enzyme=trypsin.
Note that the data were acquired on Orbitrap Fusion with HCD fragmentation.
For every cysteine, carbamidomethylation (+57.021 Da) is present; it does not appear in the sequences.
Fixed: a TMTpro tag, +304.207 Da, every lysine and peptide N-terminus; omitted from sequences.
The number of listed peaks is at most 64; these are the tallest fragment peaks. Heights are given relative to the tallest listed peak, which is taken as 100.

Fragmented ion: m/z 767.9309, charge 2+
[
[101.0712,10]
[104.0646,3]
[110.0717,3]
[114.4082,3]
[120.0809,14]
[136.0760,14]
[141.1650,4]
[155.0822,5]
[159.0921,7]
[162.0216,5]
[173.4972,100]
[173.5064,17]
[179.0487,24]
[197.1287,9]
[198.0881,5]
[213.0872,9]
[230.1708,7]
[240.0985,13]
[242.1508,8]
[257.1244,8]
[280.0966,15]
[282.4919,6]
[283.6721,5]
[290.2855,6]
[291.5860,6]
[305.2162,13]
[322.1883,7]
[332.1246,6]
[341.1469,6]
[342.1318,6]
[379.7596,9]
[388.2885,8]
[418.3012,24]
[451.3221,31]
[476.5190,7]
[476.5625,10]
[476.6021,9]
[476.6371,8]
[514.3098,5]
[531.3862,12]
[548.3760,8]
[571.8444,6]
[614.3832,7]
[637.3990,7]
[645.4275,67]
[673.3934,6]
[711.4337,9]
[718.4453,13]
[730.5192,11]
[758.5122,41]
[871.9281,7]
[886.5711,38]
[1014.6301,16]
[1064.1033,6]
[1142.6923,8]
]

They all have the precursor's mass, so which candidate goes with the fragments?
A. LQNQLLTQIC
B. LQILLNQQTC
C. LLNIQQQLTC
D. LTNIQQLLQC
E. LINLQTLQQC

Answer C: LLNIQQQLTC. Matched ions (b and y): 3 for A, 3 for B, 9 for C, 2 for D and 6 for E.

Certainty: 99%
Fragment ions: 179.0487: y1 | 280.0966: y2 | 418.3012: b1 | 531.3862: b2 | 645.4275: b3 | 758.5122: b4 | 886.5711: b5 | 1014.6301: b6 | 1142.6923: b7 | 730.5192: a4 | 101.0712: Imm-Q | 305.2162: whole tag